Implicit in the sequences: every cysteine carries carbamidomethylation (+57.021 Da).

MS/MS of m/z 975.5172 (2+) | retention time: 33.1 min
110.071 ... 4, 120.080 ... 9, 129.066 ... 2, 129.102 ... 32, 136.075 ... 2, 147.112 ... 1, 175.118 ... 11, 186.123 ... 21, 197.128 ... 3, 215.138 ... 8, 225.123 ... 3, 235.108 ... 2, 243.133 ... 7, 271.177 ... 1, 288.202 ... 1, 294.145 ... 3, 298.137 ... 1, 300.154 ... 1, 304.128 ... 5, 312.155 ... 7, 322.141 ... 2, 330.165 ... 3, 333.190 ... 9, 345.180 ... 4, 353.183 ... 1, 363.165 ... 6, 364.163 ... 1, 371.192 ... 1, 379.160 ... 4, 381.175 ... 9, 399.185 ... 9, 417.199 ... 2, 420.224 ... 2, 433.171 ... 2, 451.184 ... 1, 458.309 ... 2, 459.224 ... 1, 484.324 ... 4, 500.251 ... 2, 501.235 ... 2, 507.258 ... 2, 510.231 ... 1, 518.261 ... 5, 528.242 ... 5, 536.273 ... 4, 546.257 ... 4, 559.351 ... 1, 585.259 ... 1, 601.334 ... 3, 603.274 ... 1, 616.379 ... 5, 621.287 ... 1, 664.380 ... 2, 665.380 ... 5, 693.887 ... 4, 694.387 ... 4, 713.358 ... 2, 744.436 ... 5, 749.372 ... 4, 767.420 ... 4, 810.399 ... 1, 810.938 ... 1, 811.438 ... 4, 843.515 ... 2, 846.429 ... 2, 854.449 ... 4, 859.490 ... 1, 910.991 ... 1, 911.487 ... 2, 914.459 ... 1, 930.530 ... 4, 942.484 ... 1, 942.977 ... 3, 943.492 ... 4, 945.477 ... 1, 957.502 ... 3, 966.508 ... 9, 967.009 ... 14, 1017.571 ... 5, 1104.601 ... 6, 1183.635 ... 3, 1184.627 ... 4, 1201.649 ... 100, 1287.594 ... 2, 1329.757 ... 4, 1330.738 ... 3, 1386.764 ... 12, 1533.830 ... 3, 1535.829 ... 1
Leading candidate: ELSSFGKPSSSVQGTGLIR
Reliability: near certain, 99%
Other candidates: none
Modified residues: none | Formula: C84H140N24O29 | Bonds covered: 17 of 18 | Protein: Rho GTPase-activating protein 12 (ARHGAP12, Q8IWW6) | Position in protein: 112-130 | Neutral mass: 1949.020 Da
Annotation:
  120.080 imm F
  175.118 y1
  186.123 GK internal
  215.138 a2
  225.123 b2-H2O
  235.108 SF internal
  243.133 b2
  271.177 y2-NH3
  288.202 y2
  304.128 SSF-H2O internal
  312.155 b3-H2O
  322.141 SSF internal
  330.165 b3
  333.190 FGK internal
  379.160 SSFG internal
  399.185 b4-H2O
  417.199 b4
  420.224 SFGK internal
  458.309 y4
  546.257 b5-H2O
  559.351 y5
  601.334 y12++
  603.274 b6-H2O
  616.379 y6
  621.287 b6
  665.380 y13++
  693.887 y14++
  694.387 y14++ iso1
  744.436 y7
  749.372 b7
  767.420 y15++
  810.938 y16++
  843.515 y8
  846.429 b8
  854.449 y17++
  910.991 y18++
  911.487 y18++ iso1
  930.530 y9
  966.508 p-H2O++
  967.009 p-NH3++
  1017.571 y10
  1104.601 y11
  1183.635 y12-H2O
  1184.627 y12-NH3
  1201.649 y12
  1329.757 y13
  1386.764 y14
  1533.830 y15

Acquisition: Species: Homo sapiens. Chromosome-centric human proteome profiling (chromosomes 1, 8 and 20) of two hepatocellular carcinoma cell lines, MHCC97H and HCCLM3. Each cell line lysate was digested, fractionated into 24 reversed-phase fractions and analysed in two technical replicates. The sample: run type: fraction series; strain: HCCLM3; material: cells; health: hepatocellular carcinoma; method: Q Exactive, data-dependent LC-MS/MS. Ions fragmented via HCD.